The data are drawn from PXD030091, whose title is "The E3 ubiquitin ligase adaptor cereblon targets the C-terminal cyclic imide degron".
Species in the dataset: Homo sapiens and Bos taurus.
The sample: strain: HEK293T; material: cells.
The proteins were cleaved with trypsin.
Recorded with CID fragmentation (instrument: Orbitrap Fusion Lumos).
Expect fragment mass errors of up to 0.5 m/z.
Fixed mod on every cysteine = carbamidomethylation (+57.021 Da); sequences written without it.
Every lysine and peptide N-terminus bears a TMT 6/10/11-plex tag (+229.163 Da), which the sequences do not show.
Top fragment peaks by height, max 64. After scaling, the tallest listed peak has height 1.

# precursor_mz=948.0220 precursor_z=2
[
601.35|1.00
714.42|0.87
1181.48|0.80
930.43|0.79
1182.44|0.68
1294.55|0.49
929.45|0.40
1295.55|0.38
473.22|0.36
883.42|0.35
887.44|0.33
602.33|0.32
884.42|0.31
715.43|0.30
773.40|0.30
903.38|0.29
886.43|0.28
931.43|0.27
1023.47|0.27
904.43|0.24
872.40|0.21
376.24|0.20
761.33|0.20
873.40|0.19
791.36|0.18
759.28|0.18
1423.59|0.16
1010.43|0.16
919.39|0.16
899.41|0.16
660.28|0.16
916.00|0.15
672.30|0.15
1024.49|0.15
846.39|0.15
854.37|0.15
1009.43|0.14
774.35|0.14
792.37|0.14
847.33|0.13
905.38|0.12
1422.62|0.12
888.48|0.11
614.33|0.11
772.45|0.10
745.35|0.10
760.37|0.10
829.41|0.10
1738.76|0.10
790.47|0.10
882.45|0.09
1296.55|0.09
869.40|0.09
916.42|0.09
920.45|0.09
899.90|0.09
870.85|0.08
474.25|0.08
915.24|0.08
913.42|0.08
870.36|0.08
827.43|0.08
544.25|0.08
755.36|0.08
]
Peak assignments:
m/z 376.24: y1
m/z 601.35: y3
m/z 714.42: y4
m/z 829.41: y5
m/z 886.43: y6
m/z 1023.47: y7
m/z 1422.62: y11
m/z 473.22: b2
m/z 544.25: b3
m/z 672.30: b4
m/z 759.28: b5
m/z 872.40: b6
m/z 1009.43: b7
m/z 1181.48: b9
m/z 1294.55: b10
m/z 869.40: y6-NH3
m/z 854.37: b6-H2O
m/z 474.25: b2 13C
m/z 602.33: y3 13C
m/z 715.43: y4 13C
m/z 760.37: b5 13C
m/z 1024.49: y7 13C
m/z 1182.44: b9 13C
m/z 1295.55: b10 13C
Peptide call: QDAQSLHGDIPQK
Est. probability: 0.99
Mods: only the fixed ones
Precursor error: -1.0 ppm
Explained intensity: 52%
Precursor neutral mass: 1894.029 Da
Order taken from the database: Q1-D2, P11-Q12